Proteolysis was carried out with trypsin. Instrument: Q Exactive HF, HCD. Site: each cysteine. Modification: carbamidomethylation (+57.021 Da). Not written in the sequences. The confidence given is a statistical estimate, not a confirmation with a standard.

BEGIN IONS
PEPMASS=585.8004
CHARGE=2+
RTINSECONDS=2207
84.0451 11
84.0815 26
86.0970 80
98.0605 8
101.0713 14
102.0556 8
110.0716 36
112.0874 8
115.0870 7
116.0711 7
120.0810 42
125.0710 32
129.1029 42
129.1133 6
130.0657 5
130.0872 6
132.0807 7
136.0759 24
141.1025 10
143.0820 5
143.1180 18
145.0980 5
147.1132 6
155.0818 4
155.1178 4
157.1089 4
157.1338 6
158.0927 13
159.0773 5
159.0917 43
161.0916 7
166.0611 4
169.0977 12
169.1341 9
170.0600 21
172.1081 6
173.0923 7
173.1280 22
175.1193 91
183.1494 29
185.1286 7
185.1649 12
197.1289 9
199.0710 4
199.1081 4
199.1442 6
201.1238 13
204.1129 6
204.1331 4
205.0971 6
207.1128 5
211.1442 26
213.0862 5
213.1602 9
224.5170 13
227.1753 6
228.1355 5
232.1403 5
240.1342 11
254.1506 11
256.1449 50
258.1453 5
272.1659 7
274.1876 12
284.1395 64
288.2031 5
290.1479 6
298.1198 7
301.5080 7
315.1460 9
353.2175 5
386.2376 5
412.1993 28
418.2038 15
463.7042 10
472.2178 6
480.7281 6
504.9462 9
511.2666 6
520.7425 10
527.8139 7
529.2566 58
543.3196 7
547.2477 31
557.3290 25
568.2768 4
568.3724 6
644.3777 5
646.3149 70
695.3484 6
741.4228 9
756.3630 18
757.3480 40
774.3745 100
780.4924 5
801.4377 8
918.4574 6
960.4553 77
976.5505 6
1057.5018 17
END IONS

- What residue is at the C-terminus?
  Arginine (R)

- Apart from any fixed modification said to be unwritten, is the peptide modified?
  No, none to report.

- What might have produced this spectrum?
  IPWQVEQDR (confidence 99%)

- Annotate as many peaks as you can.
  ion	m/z
imm(E-H2O)	84.0451
imm(L/I)	86.0970
imm(Q)	101.0713
imm(E)	102.0556
imm(R-NH3)	112.0874
imm(R)	129.1133
y1-H2O+	157.1089
y1-NH3+	158.0927
imm(W)	159.0917
y1+	175.1193
a2+	183.1494
b2+	211.1442
internal QV	228.1355
internal PW-CO	256.1449
internal PW	284.1395
y2+	290.1479
y5-NH3++	315.1460
internal PWQ	412.1993
y3+	418.2038
y7-NH3++	472.2178
y7++	480.7281
internal PWQV	511.2666
y8-NH3++	520.7425
y8++	529.2566
y4+	547.2477
y5+	646.3149
y6-H2O+	756.3630
y6-NH3+	757.3480
y6+	774.3745
y7+	960.4553
y8+	1057.5018